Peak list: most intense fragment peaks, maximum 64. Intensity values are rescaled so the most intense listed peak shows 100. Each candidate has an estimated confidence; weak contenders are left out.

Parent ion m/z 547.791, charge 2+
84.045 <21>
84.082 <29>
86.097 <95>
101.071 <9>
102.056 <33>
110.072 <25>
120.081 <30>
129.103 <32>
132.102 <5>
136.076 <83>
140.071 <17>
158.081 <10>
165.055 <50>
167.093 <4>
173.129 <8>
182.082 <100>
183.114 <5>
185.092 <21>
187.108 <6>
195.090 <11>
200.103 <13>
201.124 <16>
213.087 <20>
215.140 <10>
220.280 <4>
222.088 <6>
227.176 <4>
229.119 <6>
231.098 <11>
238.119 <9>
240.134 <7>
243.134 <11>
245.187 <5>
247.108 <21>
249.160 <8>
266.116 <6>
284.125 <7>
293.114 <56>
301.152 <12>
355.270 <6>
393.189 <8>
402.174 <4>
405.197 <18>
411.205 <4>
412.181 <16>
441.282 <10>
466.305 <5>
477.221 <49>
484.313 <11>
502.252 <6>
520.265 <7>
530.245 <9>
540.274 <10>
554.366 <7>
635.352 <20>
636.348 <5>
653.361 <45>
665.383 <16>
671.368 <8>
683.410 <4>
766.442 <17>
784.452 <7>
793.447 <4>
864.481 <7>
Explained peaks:
ion	m/z
y1	182.082
y5	665.383
y6	793.447
y7	864.481
b2	231.098
b6	671.368
b7	784.452
y2-H2O	293.114
b2-H2O	213.087
b3-H2O	284.125
b4-H2O	412.181
b5-H2O	540.274
b6-H2O	653.361
b7-H2O	766.442
a1	102.056
int AQ	200.103
int LE-CO	215.140
int LL	227.176
int LE	243.134
int TAQ	301.152
int KLL	355.270
int AQKL	441.282
int KLLE	484.313
imm(E-H2O)	84.045
imm(K-NH3)	84.082
imm(L/I)	86.097
imm(Q)	101.071
imm(Y)	136.076
Matches:
* ETAQKLLEY (0.99)
Modifications: none
Elemental formula: C49H79N11O17
Intensity explained: 59%
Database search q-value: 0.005
Source protein: Adenylate kinase 8 (AK8, Q96MA6)
Location: 214-222
Observed mass: 1093.567 Da
Order taken from the database: E1-T2, K5-L6

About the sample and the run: The sample derives from Homo sapiens. The sample: extract: MHC class I immunoprecipitated peptides. The peptides were analyzed without enzymatic digestion. Mass spectrometer: orbitrap.